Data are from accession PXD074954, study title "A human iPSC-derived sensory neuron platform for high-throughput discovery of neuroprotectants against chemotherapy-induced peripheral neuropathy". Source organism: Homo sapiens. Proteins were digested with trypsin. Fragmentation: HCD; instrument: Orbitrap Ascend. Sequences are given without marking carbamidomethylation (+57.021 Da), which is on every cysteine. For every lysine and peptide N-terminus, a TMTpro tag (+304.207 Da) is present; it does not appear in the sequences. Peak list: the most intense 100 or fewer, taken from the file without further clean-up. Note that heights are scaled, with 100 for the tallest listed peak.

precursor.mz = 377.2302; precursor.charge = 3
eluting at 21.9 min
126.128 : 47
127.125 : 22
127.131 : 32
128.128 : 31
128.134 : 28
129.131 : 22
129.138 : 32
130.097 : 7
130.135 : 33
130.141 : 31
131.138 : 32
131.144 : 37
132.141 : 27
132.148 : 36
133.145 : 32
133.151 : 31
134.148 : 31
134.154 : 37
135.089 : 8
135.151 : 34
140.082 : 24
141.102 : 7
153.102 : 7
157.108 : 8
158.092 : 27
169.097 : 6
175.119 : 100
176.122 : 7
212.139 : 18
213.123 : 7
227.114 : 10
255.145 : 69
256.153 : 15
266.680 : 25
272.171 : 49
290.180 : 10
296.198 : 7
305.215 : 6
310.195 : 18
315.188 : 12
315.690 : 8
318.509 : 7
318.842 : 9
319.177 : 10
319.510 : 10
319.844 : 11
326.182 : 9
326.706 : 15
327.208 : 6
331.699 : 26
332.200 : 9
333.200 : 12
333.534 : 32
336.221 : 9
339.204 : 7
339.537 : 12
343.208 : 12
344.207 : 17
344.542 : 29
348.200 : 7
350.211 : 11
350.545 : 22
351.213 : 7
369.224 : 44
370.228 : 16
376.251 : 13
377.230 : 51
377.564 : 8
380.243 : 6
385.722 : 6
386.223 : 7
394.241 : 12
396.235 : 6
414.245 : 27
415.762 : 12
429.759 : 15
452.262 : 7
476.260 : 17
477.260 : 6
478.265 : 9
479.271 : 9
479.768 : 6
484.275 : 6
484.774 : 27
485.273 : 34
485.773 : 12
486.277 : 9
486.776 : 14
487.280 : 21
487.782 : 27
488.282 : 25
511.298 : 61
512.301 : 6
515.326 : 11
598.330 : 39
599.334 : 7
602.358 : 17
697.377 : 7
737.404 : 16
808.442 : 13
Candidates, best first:
#1 ARSPAAPR, 0.99
Mass error: -0.1 ppm
Explained intensity: 63%
Protein: GAS2-like protein 1 (GAS2L1, Q99501)
Position in protein: 477-484
Species: Homo sapiens
Measured neutral mass: 1128.669 Da
Order not shown by the fragments: A1-R2
Peaks accounted for: 126.13 (reporter), 127.13 (reporter), 127.13 (reporter), 128.13 (reporter), 128.13 (reporter), 129.13 (reporter), 129.14 (reporter), 130.14 (reporter), 130.14 (reporter), 131.14 (reporter), 131.14 (reporter), 132.14 (reporter), 132.15 (reporter), 133.15 (reporter), 133.15 (reporter), 134.15 (reporter), 134.15 (reporter), 135.15 (reporter), 141.10 (PA-CO internal), 157.11 (y1-H2O+), 158.09 (y1-NH3+), 169.10 (PA internal), 175.12 (y1+), 176.12 (y1+ iso1), 255.15 (y2-NH3+), 256.15 (y5++), 266.68 (b2++), 272.17 (y2+), 305.22 (whole tag), 310.20 (b3++), 326.18 (y3-NH3+), 343.21 (y3+), 350.21 (b4-NH3++), 377.23 (parent+++), 377.56 (parent+++ iso1), 385.72 (b5-NH3++), 394.24 (b5++), 396.24 (y4-H2O+), 414.25 (y4+), 429.76 (b6++), 511.30 (y5+), 512.30 (y5+ iso1), 515.33 (b2-NH3+), 598.33 (y6+), 599.33 (y6+ iso1), 602.36 (b3-NH3+), 737.40 (y7-NH3+)